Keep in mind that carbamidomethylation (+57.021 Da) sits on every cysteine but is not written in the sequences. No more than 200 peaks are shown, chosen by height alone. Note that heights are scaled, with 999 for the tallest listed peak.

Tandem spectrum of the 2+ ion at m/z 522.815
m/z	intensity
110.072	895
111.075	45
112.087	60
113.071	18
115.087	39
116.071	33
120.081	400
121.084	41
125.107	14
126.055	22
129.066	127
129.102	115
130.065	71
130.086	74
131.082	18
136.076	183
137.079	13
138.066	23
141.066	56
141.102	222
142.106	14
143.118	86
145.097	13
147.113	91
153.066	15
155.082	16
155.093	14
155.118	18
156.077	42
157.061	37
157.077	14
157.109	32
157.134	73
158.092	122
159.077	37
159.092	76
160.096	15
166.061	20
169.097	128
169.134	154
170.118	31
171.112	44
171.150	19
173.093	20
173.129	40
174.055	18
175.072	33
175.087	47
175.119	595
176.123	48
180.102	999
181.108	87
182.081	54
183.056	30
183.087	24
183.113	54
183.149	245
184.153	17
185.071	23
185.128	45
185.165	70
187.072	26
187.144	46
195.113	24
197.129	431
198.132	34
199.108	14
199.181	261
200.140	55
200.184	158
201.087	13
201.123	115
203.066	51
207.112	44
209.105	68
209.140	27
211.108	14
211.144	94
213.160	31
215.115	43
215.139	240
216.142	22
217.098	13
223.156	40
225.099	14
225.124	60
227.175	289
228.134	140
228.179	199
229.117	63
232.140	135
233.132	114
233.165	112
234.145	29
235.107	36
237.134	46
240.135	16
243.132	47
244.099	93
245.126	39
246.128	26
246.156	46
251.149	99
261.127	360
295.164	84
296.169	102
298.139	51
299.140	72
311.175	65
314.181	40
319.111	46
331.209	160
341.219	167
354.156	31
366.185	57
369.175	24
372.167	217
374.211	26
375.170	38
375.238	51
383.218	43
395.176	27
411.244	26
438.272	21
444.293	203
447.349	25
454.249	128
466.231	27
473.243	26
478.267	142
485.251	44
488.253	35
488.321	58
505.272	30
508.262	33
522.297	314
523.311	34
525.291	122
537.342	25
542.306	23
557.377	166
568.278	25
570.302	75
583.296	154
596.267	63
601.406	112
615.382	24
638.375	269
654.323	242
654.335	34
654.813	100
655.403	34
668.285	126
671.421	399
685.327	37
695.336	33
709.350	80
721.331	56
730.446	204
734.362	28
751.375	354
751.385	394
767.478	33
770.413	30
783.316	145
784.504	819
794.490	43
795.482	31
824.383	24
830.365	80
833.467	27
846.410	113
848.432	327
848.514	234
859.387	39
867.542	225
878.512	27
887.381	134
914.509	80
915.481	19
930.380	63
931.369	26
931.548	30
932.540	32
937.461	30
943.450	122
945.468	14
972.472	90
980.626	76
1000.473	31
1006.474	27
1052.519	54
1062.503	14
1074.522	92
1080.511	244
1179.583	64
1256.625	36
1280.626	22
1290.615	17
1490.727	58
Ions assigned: y1 (175.119); y2 (232.140); y3 (331.209); y4 (444.293); y5 (557.377); y6 (671.421); y7 (784.504); b2 (261.127); b3 (374.211); b4 (488.253); y1-18 (157.109); y1-17 (158.092); y2-17 (215.115); y3-17 (314.181); y7-17 (767.478); y8-64 (867.542); y8-17 (914.509); b2-64 (197.129); b5-64 (537.342); b7-18 (795.482); a2 (233.132); int. LNL (341.219); int. M[Oxidation]LN (375.170); immonium R-17 (112.087); y1 isotope (176.123); b2-64 isotope (198.132)
Rank 1: IM[Oxidation]LNLIVGR
Chance of being right: 0.99
Elemental formula: C46H85N13O12S | Bonds covered: 7 of 8 | Taxon: Spodoptera frugiperda

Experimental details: The study covers Spodoptera frugiperda and Trichoplusia ni. Recorded for this sample: strain: Sf21; material: cells; extract: tryptic peptides, high pH reversed-phase prefractionated; method: MaxQuant Andromeda peak list, HCD FTMS. Cleaved with trypsin. Note that fragments of known charge are reported as if singly charged.